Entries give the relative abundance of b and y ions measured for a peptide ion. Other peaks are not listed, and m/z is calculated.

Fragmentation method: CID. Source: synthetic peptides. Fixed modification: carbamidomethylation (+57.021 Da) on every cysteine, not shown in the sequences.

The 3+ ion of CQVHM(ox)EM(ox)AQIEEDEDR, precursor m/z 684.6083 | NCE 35
210.10 / 1 y3(2+)
289.10 / 3 b2
290.15 / 3 y2
388.16 / 2 b3
396.65 / 1 y6(2+)
401.15 / 2 b6(2+)
419.19 / 5 y3
453.20 / 4 y7(2+)
474.67 / 19 b7(2+)
510.19 / 15 b8(2+)
517.23 / 3 y8(2+)
525.22 / 1 b4
534.22 / 13 y4
552.74 / 4 y9(2+)
574.22 / 100 b9(2+)
626.26 / 4 y10(2+)
630.76 / 75 b10(2+)
663.26 / 45 y5
695.28 / 9 b11(2+)
759.80 / 9 b12(2+)
764.30 / 1 y12(2+)
792.30 / 76 y6
801.30 / 3 b6
817.32 / 4 b13(2+)
832.83 / 4 y13(2+)
881.84 / 5 b14(2+)
882.36 / 5 y14(2+)
905.38 / 43 y7
939.35 / 3 b15(2+)
946.39 / 1 y15(2+)
948.34 / 5 b7
1019.37 / 8 b8
1033.44 / 7 y8
1104.48 / 4 y9
1147.43 / 5 b9
1251.52 / 1 y10
1260.52 / 1 b10
1389.56 / 1 b11

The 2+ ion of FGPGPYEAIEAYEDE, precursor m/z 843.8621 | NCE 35
263.09 / 13 y2
302.15 / 1 b3
359.17 / 2 b4
392.13 / 26 y3
456.22 / 2 b5
555.19 / 45 y4
619.29 / 7 b6
626.23 / 46 y5
748.33 / 13 b7
755.27 / 77 y6
819.37 / 17 b8
868.36 / 13 y7
932.45 / 100 b9
939.39 / 11 y8
1061.49 / 70 b10
1068.44 / 6 y9
1132.53 / 85 b11
1231.50 / 1 y10
1295.59 / 93 b12
1328.55 / 2 y11
1385.57 / 1 y12
1424.64 / 47 b13
1539.65 / 11 y14
1539.66 / 11 b14

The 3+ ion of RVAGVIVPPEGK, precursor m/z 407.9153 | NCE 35
147.11 / 1 y1
164.11 / 1 b3(2+)
167.09 / 1 y3(2+)
204.13 / 1 y2
215.62 / 1 y4(2+)
242.16 / 1 b5(2+)
256.18 / 1 b2
264.14 / 28 y5(2+)
298.70 / 16 b6(2+)
313.68 / 14 y6(2+)
327.21 / 1 b3
333.18 / 1 y3
348.23 / 100 b7(2+)
370.22 / 9 y7(2+)
384.24 / 2 b4
396.76 / 4 b8(2+)
419.76 / 1 y8(2+)
430.23 / 4 y4
445.28 / 1 b9(2+)
483.30 / 21 b5
527.28 / 96 y5
533.32 / 1 y11(2+)
538.32 / 1 b11(2+)
596.39 / 47 b6
626.35 / 15 y6
695.46 / 11 b7
739.43 / 1 y7
889.56 / 1 b9

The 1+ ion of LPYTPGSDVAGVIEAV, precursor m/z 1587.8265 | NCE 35
475.26 / 2 b4
530.32 / 1 y5
572.31 / 1 b5
587.34 / 1 y6
629.33 / 1 b6
658.38 / 1 y7
716.36 / 2 b7
757.45 / 4 y8
831.39 / 16 b8
872.47 / 1 y9
930.46 / 15 b9
959.50 / 1 y10
1001.49 / 18 b10
1016.53 / 4 y11
1058.52 / 8 b11
1113.58 / 100 y12
1157.58 / 72 b12
1214.63 / 30 y13
1270.67 / 43 b13
1377.69 / 9 y14
1399.71 / 47 b14
1470.75 / 50 b15
1474.74 / 16 y15

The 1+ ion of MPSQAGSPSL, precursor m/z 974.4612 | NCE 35
316.13 / 11 b3
316.19 / 11 y3
403.22 / 3 y4
444.19 / 13 b4
460.24 / 2 y5
515.23 / 27 b5
531.28 / 11 y6
572.25 / 16 b6
659.28 / 100 b7
659.34 / 100 y7
746.37 / 15 y8
756.33 / 5 b8
843.37 / 34 b9
843.42 / 34 y9

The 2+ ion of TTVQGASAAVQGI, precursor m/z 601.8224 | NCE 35
189.12 / 4 y2
203.10 / 1 b2
302.17 / 2 b3
317.18 / 18 y3
416.25 / 18 y4
430.23 / 11 b4
487.25 / 24 b5
487.29 / 24 y5
558.29 / 94 b6
558.32 / 94 y6
645.32 / 100 b7
645.36 / 100 y7
716.36 / 20 b8
716.39 / 20 y8
773.42 / 16 y9
787.39 / 24 b9
886.46 / 37 b10
901.47 / 11 y10
1000.54 / 1 y11
1014.52 / 19 b11
1071.54 / 5 b12